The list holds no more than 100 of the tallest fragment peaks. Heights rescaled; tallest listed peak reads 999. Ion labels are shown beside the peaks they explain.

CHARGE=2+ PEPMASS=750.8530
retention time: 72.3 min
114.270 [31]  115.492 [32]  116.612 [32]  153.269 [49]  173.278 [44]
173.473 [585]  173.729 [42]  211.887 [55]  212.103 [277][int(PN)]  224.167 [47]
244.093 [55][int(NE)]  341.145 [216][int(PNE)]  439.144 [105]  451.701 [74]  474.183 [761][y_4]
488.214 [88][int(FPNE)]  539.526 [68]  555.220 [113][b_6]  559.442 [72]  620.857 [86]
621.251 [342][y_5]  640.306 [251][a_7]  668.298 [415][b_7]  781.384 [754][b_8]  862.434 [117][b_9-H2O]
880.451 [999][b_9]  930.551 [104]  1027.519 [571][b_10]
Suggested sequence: DHGSTGILVFPNED
Match probability: 90%
PTMs: none; Monoisotopic mass: 1499.6892 Da; Mass error: +1.5 ppm; Bonds covered: 5 of 13; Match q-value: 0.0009; Protein: Legumain (LGMN, Q99538); Order not fixed by the main ion series: D1-G6, P11-D14

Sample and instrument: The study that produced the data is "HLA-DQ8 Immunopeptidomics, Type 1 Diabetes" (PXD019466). Species of origin: Homo sapiens. The sample: material: B lymphoblastoid cells (EBV-transformed), HLA-DQ8 immunopurified peptides; extract: anti-HLA-DQ immunoaffinity, acid elution. The peptides went into the measurement without being digested by a protease. Tandem mass spectra were obtained on Orbitrap Fusion.